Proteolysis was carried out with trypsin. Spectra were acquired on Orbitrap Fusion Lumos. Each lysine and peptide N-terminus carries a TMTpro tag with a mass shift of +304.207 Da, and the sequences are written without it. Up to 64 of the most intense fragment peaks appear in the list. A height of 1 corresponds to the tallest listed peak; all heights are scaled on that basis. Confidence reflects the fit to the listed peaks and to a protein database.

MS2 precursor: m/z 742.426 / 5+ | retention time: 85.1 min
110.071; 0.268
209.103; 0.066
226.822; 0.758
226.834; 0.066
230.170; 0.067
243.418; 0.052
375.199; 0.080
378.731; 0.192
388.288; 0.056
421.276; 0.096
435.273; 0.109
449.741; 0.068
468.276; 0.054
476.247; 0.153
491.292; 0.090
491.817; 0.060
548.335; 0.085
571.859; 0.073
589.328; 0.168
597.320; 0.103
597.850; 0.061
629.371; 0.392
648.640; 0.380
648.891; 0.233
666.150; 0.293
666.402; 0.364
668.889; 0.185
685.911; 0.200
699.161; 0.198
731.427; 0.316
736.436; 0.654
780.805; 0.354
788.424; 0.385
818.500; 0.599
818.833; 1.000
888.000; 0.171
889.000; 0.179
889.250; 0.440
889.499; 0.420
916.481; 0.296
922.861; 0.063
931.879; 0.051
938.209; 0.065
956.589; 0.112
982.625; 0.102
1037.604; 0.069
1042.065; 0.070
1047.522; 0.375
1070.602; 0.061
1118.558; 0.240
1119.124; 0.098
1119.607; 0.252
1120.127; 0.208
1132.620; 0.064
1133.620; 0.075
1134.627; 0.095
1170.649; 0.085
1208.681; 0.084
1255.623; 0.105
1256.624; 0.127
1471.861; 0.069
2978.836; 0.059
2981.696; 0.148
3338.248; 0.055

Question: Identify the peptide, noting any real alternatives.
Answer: YEIKDLTPPKEILHAMQAQITAER 0.99

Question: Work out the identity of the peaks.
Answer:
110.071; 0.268 immonium H
209.103; 0.066 ?
226.822; 0.758 ?
226.834; 0.066 ?
230.170; 0.067 ?
243.418; 0.052 ?
375.199; 0.080 y3
378.731; 0.192 ?
388.288; 0.056 ?
421.276; 0.096 ?
435.273; 0.109 int ILHA
449.741; 0.068 y8-18^2
468.276; 0.054 b1
476.247; 0.153 y4
491.292; 0.090 ?
491.817; 0.060 ?
548.335; 0.085 ?
571.859; 0.073 b4^2
589.328; 0.168 y5
597.320; 0.103 b2
597.850; 0.061 ?
629.371; 0.392 b5^2
648.640; 0.380 ?
648.891; 0.233 ?
666.150; 0.293 ?
666.402; 0.364 ?
668.889; 0.185 ?
685.911; 0.200 b6^2
699.161; 0.198 ?
731.427; 0.316 ?
736.436; 0.654 b7^2
780.805; 0.354 b12^3
788.424; 0.385 y7
818.500; 0.599 b13^3
818.833; 1.000 b13^3 M+1
888.000; 0.171 ?
889.000; 0.179 ?
889.250; 0.440 ?
889.499; 0.420 ?
916.481; 0.296 y8
922.861; 0.063 ?
931.879; 0.051 ?
938.209; 0.065 ?
956.589; 0.112 ?
982.625; 0.102 int PPKEIL
1037.604; 0.069 ?
1042.065; 0.070 ?
1047.522; 0.375 y9
1070.602; 0.061 y16^2
1118.558; 0.240 y10
1119.124; 0.098 y17^2
1119.607; 0.252 ?
1120.127; 0.208 ?
1132.620; 0.064 ?
1133.620; 0.075 ?
1134.627; 0.095 ?
1170.649; 0.085 ?
1208.681; 0.084 ?
1255.623; 0.105 y11
1256.624; 0.127 y11 M+1
1471.861; 0.069 b7
2978.836; 0.059 ?
2981.696; 0.148 y21-17
3338.248; 0.055 ?

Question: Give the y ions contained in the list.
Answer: y3, y4, y5, y7, y8, y9, y10, y11, y16 and y17.